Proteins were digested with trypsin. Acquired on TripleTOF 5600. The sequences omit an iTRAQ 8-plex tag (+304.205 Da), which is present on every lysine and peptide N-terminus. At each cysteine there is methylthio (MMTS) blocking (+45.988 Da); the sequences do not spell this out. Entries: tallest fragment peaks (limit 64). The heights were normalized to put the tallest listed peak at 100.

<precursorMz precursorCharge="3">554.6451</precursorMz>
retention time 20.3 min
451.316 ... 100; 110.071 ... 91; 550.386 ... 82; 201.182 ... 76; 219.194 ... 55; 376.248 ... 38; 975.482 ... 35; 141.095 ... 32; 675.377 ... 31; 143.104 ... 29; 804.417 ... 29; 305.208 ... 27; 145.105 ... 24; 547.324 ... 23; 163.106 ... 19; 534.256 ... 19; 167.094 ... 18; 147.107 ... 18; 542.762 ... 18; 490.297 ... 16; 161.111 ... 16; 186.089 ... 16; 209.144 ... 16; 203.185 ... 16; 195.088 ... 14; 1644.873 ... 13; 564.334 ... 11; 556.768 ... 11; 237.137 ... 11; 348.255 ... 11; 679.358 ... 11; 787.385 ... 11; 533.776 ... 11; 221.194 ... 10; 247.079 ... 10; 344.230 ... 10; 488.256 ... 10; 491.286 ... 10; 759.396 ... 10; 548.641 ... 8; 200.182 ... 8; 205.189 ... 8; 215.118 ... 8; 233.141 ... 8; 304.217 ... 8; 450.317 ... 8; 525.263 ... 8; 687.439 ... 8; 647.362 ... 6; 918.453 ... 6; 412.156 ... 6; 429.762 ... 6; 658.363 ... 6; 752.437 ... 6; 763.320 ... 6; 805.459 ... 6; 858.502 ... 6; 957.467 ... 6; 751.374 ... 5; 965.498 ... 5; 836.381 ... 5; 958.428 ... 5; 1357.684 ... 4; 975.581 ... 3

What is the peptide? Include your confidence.
- ANGQENGHVK (99%)

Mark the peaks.
mz,ion
110.071,immonium H
167.094,internal-GH-CO
186.089,internal-GQ
195.088,internal-GH
344.230,y3 2+
348.255,a1
376.248,b1
429.762,y5 2+
451.316,y1
490.297,b2
547.324,b3
548.641,prec-H2O 3+
550.386,y2
556.768,b8 2+
675.377,b4
687.439,y3
787.385,b5-NH3
804.417,b5
858.502,y5
918.453,b6
957.467,b7-H2O
975.482,b7

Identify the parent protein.
Myristoylated alanine-rich C-kinase substrate (MARCKS, P29966), residues 31 to 40 (shared; other genes: 1).

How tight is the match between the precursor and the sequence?
From the calculated m/z, 554.6442, an error of +1.7 ppm follows.

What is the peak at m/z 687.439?
The annotation at m/z 687.439 is y3, which stands for the last 3 residues (HVK), charge 1+.

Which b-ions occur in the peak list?
b1, b2, b3, b4, b5, b6, b7 and b8.